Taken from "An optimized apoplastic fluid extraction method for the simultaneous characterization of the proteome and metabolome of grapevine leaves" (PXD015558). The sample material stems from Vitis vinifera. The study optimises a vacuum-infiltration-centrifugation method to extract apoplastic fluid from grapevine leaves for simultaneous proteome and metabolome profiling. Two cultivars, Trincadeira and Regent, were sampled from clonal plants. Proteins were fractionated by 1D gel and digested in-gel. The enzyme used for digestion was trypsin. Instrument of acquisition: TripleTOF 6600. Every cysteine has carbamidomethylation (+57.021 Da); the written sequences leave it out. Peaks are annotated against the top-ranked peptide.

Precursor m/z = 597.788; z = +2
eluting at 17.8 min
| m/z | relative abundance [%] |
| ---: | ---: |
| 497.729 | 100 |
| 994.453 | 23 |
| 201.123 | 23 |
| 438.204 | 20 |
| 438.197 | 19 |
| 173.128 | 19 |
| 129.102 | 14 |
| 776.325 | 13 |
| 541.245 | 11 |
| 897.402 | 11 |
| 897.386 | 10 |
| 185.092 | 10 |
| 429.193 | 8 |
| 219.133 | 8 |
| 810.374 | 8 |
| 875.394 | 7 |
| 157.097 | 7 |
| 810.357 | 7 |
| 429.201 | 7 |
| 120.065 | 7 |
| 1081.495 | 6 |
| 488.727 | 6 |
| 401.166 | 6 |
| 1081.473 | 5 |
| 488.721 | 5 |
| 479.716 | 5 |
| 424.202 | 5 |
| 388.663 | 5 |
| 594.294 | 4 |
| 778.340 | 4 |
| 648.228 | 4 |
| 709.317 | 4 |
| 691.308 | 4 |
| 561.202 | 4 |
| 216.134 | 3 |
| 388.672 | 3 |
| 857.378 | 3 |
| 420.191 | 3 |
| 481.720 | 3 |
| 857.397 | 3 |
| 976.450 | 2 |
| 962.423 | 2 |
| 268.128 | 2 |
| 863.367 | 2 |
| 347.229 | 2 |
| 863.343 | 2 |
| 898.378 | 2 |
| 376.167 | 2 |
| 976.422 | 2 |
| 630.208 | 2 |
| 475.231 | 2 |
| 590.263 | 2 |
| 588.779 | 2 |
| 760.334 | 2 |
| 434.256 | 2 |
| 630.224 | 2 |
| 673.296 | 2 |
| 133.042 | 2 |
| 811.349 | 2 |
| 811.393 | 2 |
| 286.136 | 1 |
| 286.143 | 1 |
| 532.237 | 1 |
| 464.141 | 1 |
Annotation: 120.065 (y1); 219.133 (y2); 347.229 (y3); 434.256 (y4); 594.294 (y5); 709.317 (y6); 810.374 (y7); 897.402 (y8); 994.453 (y9); 497.729 (y9²⁺); 1081.473 (y10); 541.245 (y10²⁺); 201.123 (b2); 976.450 (b9); 488.721 (b9²⁺); 691.308 (y6-H2O); 532.237 (y10-H2O²⁺); 479.716 (b9-H2O²⁺); 173.128 (a2); 588.779 (p-H2O²⁺); 157.097 (internal SP-CO); 185.092 (internal SP); 216.134 (internal SK); 268.128 (internal PST-H2O); 286.136 (internal PST); 376.167 (internal CSK); 401.166 (internal PSTD); 464.141 (internal STDC); 475.231 (internal CSKV); 561.202 (internal PSTDC); 648.228 (internal PSTDCS); 133.042 (immonium C(cam))
Rank 1: ISPSTDCSKVT
Est. probability: 99%
Chemical formula: C48H83N13O20S
Monoisotopic mass: 1193.5598 Da
Cleavages seen: 10 of 10
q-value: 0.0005
Order not fixed by the main ion series: none